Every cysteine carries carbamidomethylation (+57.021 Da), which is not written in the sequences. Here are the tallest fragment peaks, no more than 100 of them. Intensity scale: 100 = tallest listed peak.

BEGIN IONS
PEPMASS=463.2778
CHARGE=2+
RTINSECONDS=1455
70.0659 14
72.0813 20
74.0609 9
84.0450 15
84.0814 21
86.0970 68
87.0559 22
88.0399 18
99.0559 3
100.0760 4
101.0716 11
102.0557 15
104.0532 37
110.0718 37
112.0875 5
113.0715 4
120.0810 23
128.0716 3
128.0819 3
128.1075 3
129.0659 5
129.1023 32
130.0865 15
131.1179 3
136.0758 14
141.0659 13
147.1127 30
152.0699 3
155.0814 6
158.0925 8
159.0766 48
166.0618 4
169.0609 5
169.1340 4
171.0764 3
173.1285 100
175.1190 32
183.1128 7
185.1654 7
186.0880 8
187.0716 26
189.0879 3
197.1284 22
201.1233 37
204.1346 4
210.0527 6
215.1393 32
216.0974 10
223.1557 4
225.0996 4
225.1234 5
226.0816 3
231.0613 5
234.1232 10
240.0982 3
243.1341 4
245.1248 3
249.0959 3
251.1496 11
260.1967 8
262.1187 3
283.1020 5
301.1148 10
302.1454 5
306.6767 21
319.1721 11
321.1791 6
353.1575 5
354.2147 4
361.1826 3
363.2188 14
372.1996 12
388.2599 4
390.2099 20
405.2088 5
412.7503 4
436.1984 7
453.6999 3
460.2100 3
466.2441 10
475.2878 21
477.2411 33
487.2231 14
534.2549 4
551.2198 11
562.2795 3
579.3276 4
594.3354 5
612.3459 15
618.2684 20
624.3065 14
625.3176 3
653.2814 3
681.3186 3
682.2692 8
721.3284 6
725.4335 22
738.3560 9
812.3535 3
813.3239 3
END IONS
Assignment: TVLHSQLK
Confidence: firm
PTMs: none
Formula: C41H72N12O12
Monoisotopic mass: 924.5393 Da
Error: +1.9 ppm
Matched intensity: 43%
Bonds covered: 6 of 7
Observed mass: 924.541 Da
Order taken from the database: S5-Q6
Identified fragments:
m/z 72.08: imm(V)
m/z 74.06: a1
m/z 84.05: imm(Q-NH3)
m/z 84.08: imm(K-NH3)
m/z 86.10: imm(L/I)
m/z 101.07: imm(Q)
m/z 110.07: imm(H)
m/z 129.10: y1-H2O
m/z 130.09: y1-NH3
m/z 147.11: y1
m/z 173.13: a2
m/z 183.11: b2-H2O
m/z 201.12: b2
m/z 260.20: y2
m/z 306.68: y5 2+
m/z 353.16: internal HSQ
m/z 354.21: y6-H2O 2+
m/z 363.22: y6 2+
m/z 412.75: y7 2+
m/z 466.24: internal LHSQ
m/z 475.29: y4
m/z 594.34: y5-H2O
m/z 612.35: y5
m/z 725.43: y6

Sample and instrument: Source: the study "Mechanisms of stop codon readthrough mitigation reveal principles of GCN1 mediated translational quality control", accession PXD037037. Species listed for the study: Caenorhabditis elegans and Homo sapiens. The protease used was trypsin. For these measurements the instrument was Q Exactive HF and fragmentation was done by HCD.